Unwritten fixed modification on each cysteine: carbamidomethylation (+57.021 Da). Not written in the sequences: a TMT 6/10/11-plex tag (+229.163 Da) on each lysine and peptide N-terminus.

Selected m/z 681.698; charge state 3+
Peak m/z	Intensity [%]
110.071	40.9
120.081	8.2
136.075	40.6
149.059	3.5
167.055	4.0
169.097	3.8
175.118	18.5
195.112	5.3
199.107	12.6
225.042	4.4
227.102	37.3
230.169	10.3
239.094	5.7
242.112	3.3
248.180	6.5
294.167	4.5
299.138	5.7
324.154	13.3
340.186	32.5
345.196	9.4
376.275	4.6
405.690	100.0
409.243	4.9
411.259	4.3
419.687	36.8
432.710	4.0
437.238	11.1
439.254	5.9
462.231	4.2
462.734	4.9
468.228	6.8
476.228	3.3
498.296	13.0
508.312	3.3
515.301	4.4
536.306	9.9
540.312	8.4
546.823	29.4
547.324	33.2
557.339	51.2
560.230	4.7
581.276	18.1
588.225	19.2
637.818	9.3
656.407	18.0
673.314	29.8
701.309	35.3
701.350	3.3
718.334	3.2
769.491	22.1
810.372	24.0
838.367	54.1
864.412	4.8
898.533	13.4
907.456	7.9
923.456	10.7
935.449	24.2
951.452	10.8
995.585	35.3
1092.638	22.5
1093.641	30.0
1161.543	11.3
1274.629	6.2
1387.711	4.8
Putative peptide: DY[Phospho]LHLPPEIVPATLR (prob. 99%)
Mods: phosphorylation on Y2; Elemental formula: C89[13C]4H149N21[15N]O27P; Monoisotopic mass: 2042.0805 Da; Organism: Homo sapiens
Assigned peaks: 838.367 (b4); 557.339 (y5); 110.071 (immonium H); 136.075 (immonium Y); 227.102 (internal PE); 419.687 (b4^2+); 701.309 (b3); 995.585 (y9); 547.324 (y10^2+ isotope); 340.186 (internal PEI); 1093.641 (y10 isotope); 673.314 (a3); 546.823 (y10^2+); 810.372 (a4); 1092.638 (y10); 769.491 (y7); 588.225 (b2); 175.118 (y1); 656.407 (y6); 898.533 (y8); 324.154 (internal PPE); 498.296 (y9^2+); 199.107 (internal PE-CO); 437.238 (internal LPPE); 951.452 (b5); 923.456 (a5); 230.169 (whole tag); 536.306 (internal PPEIV); 345.196 (b1); 540.312 (y5-NH3); 439.254 (internal PEIV); 195.112 (internal PP); 560.230 (a2); 169.097 (internal PA); 476.228 (b5^2+)

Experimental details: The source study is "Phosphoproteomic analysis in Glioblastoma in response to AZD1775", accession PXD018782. Species sampled: Homo sapiens. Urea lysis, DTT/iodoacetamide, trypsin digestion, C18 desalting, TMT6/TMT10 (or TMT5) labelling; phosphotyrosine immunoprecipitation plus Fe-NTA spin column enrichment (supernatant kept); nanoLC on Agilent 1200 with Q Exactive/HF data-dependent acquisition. Conditions of this sample: strain: patient-derived xenograft line GBM12; material: glioblastoma xenograft tumour tissue; health: glioblastoma; method: TMT10plex labelling. Digested with trypsin. Precursor fragmentation: HCD.